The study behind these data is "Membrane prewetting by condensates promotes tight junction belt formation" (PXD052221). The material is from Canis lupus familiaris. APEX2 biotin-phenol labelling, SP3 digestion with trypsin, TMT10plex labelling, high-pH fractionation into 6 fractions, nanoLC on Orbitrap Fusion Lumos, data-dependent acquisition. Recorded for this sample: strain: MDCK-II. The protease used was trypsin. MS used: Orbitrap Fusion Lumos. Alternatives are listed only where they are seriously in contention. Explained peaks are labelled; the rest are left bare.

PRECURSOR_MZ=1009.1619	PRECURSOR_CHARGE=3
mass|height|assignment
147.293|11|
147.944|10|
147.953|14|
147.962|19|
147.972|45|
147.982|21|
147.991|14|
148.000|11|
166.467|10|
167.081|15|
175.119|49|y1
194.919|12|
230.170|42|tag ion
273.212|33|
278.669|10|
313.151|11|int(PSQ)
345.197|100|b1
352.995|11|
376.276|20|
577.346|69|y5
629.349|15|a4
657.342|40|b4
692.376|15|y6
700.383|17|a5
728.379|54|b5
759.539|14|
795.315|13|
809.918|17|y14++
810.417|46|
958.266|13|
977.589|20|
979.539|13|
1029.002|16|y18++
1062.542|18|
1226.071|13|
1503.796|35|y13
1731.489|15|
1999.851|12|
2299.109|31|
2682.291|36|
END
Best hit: (+229.16)-DPSQAPSGPPEDDAVDREQIDFLAAR, probability 0.90
PTMs: a TMT 6/10/11-plex tag on the N-terminus; Chemical formula: C126[13C]4H202N35[15N]O47; Calculated monoisotopic mass: 3024.4628 Da; Precursor error: +0.4 ppm; Intensity explained: 49%; Bond coverage: 9 of 25; Order not shown by the fragments: P2-Q4, P6-G8, P9-D12, A14-I20, F22-A25